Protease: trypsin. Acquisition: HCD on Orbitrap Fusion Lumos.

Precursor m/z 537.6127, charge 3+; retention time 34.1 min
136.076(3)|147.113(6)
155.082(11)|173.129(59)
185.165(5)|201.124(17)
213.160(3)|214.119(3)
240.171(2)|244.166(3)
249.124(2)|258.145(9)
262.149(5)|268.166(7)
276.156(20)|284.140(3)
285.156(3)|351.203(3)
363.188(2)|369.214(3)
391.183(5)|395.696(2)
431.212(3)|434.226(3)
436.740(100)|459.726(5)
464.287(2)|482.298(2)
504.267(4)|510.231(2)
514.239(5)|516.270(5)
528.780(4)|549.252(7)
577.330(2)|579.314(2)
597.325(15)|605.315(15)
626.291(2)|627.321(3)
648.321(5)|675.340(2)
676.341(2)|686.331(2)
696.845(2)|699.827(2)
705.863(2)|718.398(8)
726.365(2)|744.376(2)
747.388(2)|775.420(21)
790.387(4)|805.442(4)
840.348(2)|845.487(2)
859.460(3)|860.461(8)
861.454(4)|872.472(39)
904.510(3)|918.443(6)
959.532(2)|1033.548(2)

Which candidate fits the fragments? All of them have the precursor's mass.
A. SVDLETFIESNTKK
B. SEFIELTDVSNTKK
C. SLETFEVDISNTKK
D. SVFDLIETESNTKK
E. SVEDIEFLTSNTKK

Candidate C: SLETFEVDISNTKK.

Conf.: 99%
Explained peaks:
147.113 y1
173.129 a2
201.124 b2
431.212 b4
577.330 y5
705.863 y12^2
805.442 y7
904.510 y8
1033.548 y9
Further peaks fit a co-eluting peptide: SLPGITIDEK [z=2] - y2 276.156, y3 391.183, y4 504.267, y5 605.315, y6 718.398, y7 775.420, y8 872.472